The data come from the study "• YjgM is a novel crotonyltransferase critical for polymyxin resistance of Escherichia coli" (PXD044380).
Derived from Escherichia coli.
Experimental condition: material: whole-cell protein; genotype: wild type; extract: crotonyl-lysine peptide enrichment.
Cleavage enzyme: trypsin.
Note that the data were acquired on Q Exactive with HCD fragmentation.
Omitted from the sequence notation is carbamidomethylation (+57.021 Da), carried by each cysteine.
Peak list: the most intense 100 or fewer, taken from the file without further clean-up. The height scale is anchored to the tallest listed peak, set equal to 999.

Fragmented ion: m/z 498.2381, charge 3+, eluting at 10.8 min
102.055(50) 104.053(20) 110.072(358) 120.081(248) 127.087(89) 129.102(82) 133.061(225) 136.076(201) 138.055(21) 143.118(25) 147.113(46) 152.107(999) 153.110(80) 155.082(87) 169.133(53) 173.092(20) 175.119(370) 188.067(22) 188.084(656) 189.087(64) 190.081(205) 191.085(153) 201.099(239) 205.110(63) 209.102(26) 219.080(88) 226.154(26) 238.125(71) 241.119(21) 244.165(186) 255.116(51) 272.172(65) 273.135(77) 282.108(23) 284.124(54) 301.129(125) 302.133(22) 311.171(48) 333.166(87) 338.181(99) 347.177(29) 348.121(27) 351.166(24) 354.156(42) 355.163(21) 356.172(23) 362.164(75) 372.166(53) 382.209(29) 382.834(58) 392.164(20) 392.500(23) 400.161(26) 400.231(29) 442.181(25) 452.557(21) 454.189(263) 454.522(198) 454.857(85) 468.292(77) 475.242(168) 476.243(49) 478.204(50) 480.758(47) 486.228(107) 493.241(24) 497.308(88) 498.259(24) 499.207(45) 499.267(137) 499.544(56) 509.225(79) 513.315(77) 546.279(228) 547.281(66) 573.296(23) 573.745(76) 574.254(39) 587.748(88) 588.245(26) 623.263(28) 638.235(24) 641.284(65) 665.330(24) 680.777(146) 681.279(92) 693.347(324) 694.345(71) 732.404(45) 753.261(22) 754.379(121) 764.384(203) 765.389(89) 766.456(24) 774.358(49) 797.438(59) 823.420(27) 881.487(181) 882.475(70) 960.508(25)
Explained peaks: y1 +R at 175.119, y2 +Y at 338.181, y3 +H at 475.242, y3(2+) at 238.125, y4 +A at 546.279, y5 +F at 693.347, y5(2+) at 347.177, y6 +A at 764.384, y7 +K[+68.0262] at 960.508, y7(2+) at 480.758, y9(2+) +AN at 573.296, b2 +M[+15.9949]A at 219.080, b3 +E at 348.121, b2-64 at 155.082, b3-64 at 284.124, b4-64 at 355.163, b6-64 at 665.330, internal-FAH at 356.172, internal-AHY at 372.166, internal-ANK[+68.0262] at 382.209, E immonium at 102.055, M immonium at 104.053, H immonium at 110.072, F immonium at 120.081, Y immonium at 136.076, y3+i at 476.243, y4+i at 547.281, y5+i at 694.345, y6+i at 765.389
First choice: M[+15.9949]AEANK[+68.0262]AFAHYR (confidence 99%)
Formula: C66H97N19O19S | Calculated mass: 1491.6929 Da | Error: -0.3 ppm | Cleavages seen: 9 of 11 | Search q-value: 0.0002 | Protein's organism: Escherichia coli | Observed mass: 1491.692 Da | Order not shown by the fragments: M1-A2, A4-N5